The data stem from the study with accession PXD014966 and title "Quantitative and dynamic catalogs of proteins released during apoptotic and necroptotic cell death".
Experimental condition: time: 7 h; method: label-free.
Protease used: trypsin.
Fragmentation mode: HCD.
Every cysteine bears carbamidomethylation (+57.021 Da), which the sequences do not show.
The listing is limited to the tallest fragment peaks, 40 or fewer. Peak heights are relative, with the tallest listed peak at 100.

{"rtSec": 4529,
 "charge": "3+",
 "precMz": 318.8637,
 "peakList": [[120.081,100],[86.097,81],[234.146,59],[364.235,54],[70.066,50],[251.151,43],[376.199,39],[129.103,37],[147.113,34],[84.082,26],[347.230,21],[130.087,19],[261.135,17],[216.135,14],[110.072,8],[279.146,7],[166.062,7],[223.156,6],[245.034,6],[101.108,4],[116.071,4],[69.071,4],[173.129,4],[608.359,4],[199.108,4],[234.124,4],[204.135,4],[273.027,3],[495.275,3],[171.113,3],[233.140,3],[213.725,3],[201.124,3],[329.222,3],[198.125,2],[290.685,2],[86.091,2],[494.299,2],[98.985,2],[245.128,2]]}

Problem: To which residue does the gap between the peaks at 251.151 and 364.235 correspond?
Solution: A residue mass of 113.084, that of leucine or isoleucine (L/I), matches the observed gap of 113.084.

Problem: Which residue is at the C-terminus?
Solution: Lysine, i.e. K.

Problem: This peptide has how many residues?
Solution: Residues: 8.

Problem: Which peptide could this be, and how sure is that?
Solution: IHIPFISK
Confidence: 0.99

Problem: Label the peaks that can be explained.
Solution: y1 at 147.113, y2 at 234.146, y3 at 347.230, y4 at 494.299, b2 at 251.151, b3 at 364.235, b5 at 608.359, y1-H2O at 129.103, y1-NH3 at 130.087, y2-H2O at 216.135, y3-H2O at 329.222, b2-H2O at 233.140, a2 at 223.156, int. IS-CO at 173.129, int. IS at 201.124, int. PF at 245.128, int. HIPF at 495.275, immonium P at 70.066, immonium K-NH3 at 84.082, immonium L/I at 86.097, immonium K at 101.108, immonium H at 110.072, immonium F at 120.081

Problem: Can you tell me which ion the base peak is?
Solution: The peak at m/z 120.081 comes from immonium F, that is, the immonium ion of phenylalanine.